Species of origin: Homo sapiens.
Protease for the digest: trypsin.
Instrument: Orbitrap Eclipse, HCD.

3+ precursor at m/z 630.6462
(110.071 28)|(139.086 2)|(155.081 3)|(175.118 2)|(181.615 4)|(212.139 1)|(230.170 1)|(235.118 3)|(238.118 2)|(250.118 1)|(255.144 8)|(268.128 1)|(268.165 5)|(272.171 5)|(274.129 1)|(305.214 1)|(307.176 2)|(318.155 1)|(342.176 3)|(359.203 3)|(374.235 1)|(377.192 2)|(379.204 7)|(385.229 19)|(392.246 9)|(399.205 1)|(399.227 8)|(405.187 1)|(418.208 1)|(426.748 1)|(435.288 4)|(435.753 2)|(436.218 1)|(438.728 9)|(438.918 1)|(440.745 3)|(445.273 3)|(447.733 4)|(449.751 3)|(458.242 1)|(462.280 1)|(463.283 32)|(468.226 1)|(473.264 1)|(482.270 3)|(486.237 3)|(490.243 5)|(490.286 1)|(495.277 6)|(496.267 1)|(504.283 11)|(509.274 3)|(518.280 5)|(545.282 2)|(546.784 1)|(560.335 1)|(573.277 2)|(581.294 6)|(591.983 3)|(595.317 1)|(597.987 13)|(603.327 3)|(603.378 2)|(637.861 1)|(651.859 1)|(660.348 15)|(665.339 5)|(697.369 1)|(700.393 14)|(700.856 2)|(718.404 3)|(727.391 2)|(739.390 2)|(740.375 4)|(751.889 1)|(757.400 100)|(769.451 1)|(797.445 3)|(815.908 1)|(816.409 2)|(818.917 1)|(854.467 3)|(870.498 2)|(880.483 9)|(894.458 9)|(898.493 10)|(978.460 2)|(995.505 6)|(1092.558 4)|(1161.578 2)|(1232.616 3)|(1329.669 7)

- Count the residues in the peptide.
  The peptide has 15 residues.

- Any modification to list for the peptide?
  Yes, list a TMTpro tag on the N-terminus and phosphorylation on S5.

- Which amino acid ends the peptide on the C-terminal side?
  Arginine (R).

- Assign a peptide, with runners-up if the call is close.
  [TMTpro]-SAPAS[Phospho]PTHPGLMSPR (prob. 99%)

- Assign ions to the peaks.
  757.40 [y7], 463.28 [b2], 110.07 [H immonium], 660.35 [y6], 700.39 [b5-H3PO4], 597.99 [prec-H3PO4+++], 898.49 [b7-H3PO4], 894.46 [y8], 438.73 [y8-H2O++], 392.25 [b1], 255.14 [y2-NH3], 379.20 [y7++], 1329.67 [y13-H3PO4], 581.29 [y11-H3PO4++], 995.51 [y9], 268.17 [int(PGL)], 665.34 [y13-H3PO4++], 518.28 [b8-H3PO4++], 490.24 [y4], 272.17 [y2], 447.73 [y8++], 740.38 [y7-NH3], 1092.56 [y10], 435.29 [a2], 603.33 [y5], 486.24 [int(PGLMS)], 155.08 [int(PG)], 445.27 [b2-H2O], 235.12 [int(HP)], 359.20 [y3], 1232.62 [y12-H3PO4], 797.45 [b6-H3PO4], 342.18 [y3-NH3], 175.12 [y1], 739.39 [y7-H2O], 978.46 [b7-H2O], 1161.58 [y11-H3PO4], 546.78 [y10++], 399.21 [int(PGLM)], 560.34 [b3], 651.86 [b11-H3PO4++], 305.21 [intact tag], 595.32 [b10-H3PO4++]

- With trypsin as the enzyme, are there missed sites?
  It has none.

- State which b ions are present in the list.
  b1, b2 and b3.

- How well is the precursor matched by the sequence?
  The error is -1.2 ppm relative to the theoretical m/z of 630.6470.